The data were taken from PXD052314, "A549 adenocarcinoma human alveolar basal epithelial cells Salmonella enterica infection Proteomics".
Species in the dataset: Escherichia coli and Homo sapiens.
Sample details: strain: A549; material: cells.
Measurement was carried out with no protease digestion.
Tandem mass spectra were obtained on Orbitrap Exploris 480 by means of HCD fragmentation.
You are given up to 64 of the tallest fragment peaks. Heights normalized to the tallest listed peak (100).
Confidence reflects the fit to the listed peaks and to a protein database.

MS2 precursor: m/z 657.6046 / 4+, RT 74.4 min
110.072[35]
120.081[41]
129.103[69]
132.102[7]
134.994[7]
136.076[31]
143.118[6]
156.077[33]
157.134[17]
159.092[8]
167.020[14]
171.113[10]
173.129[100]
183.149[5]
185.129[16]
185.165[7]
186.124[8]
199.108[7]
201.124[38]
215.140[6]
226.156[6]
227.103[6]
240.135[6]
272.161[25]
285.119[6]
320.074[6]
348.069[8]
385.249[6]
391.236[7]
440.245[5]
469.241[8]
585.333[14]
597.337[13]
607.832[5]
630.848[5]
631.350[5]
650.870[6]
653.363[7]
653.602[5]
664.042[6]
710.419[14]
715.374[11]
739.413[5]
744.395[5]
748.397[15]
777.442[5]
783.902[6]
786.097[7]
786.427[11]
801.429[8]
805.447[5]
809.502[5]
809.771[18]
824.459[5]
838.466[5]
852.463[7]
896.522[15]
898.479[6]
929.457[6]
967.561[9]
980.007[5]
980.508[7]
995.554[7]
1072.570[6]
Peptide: SIALVGKYTKFSDSYASVIKALEH
Certainty: 0.99
Mods: none
Bond coverage: 15 of 23
Protein match: CTP synthase 1 (CTPS1, P17812)
Location: 300-323
Species: Homo sapiens
Observed mass: 2626.389 Da
Annotation: 110.072 -> immonium H, 120.081 -> immonium F, 136.076 -> immonium Y, 156.077 -> y1, 157.134 -> int IA-CO, 173.129 -> a2, 185.129 -> int IA, 186.124 -> int GK, 201.124 -> b2, 272.161 -> b3, 285.119 -> y2, 385.249 -> b4, 440.245 -> y8-NH3^2, 469.241 -> y4, 597.337 -> y5, 653.363 -> precursor-NH3^4, 710.419 -> y6, 715.374 -> y19^3, 748.397 -> y20^3, 783.902 -> y14^2, 786.097 -> y21^3, 786.427 -> y21^3 isotope, 809.502 -> y7, 809.771 -> y22^3, 896.522 -> y8, 898.479 -> y16^2, 967.561 -> y9, 980.007 -> y17^2, 980.508 -> y17^2 isotope, 1072.570 -> y19^2